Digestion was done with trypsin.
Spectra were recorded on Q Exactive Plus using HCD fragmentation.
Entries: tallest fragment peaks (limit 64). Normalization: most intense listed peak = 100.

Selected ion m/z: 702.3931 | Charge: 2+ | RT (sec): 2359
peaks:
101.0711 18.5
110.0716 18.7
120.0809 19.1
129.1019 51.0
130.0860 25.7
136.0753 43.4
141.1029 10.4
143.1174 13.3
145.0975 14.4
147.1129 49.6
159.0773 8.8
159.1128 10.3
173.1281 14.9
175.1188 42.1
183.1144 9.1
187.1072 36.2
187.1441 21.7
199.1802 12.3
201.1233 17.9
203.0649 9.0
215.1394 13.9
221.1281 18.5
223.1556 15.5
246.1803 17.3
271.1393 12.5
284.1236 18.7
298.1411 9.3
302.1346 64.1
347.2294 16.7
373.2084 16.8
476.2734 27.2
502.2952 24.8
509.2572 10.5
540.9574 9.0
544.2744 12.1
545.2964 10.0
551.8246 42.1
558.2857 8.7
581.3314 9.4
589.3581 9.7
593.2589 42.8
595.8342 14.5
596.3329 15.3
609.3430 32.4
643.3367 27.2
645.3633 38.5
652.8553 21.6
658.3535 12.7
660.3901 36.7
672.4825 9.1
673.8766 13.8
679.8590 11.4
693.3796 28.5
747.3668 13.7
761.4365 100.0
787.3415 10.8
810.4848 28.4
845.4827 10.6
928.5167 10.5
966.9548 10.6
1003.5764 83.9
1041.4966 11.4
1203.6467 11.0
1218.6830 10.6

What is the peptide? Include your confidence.
VSDVK(gg)TAIETVK (confidence 99%)

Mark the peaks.
761.4365	y_7
1003.5764	y_8
302.1346	b_3
129.1019	y_1-H2O
147.1129	y_1
551.8246	y_9²⁺
660.3901	y_6
187.1072	b_2
609.3430	y_10²⁺
693.3796	prec-H2O²⁺
476.2734	y_4
643.3367	b_5
130.0860	y_1-NH3
502.2952	y_8²⁺
652.8553	y_11²⁺
284.1236	b_3-H2O
201.1233	internal TV
246.1803	y_2
347.2294	y_3
173.1281	internal TV-CO
544.2744	internal SDVK(gg)
928.5167	b_8
159.1128	a_2
589.3581	y_5
183.1144	internal TV-H2O
203.0649	internal SD
558.2857	internal DVK(gg)T

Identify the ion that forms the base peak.
m/z 761.4365: y_7, the last 7 residues (TAIETVK), charge 1+.

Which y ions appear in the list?
y1, y2, y3, y4, y5, y6, y7, y8, y9, y10 and y11.